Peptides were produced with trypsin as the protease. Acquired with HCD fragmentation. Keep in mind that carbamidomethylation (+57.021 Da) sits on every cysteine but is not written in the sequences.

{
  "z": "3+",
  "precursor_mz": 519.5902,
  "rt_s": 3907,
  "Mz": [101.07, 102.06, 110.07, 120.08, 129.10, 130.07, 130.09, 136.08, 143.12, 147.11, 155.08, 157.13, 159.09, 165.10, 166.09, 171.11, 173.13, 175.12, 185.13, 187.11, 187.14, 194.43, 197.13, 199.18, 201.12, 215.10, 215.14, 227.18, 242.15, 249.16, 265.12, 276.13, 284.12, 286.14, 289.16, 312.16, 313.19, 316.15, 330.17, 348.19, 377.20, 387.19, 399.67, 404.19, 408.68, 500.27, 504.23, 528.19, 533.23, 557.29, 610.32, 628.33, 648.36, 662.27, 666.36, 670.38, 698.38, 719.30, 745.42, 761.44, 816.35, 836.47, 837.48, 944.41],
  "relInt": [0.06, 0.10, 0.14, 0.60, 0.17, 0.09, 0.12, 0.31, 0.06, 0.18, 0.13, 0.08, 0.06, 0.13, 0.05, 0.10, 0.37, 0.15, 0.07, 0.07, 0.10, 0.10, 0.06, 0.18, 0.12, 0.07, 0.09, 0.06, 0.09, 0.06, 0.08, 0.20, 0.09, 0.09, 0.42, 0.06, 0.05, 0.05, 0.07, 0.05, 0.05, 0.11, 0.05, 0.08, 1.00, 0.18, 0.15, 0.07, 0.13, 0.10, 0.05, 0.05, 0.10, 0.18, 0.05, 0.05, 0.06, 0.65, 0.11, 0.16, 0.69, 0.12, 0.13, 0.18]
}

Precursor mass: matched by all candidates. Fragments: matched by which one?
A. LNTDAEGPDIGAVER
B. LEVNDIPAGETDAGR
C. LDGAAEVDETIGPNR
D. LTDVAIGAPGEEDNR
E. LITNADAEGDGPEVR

Candidate D. The matched b and y ions number 1 for A, 1 for B, 3 for C, 13 for D and 4 for E.

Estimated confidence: 99%
Fragment ions:
- 408.68: y7++
- 816.35: y7
- 719.30: y6
- 289.16: y2
- 944.41: y9
- 662.27: y5
- 500.27: b5
- 175.12: y1
- 155.08: internal PG
- 533.23: y4
- 387.19: internal TDVA
- 102.06: immonium E
- 187.14: a2
- 171.11: internal VA
- 286.14: internal DVA
- 215.14: b2
- 284.12: internal PGE
- 242.15: internal AIG
- 157.13: internal AI-CO
- 404.19: y3
- 330.17: b3
- 528.19: internal PGEED
- 187.11: internal DV-CO
- 185.13: internal AI
- 215.10: internal DV
- 143.12: internal VA-CO
- 197.13: b2-H2O
- 312.16: b3-H2O
- 313.19: internal AIGA
- 670.38: b7
- 399.67: y7-H2O++
- 316.15: internal TDV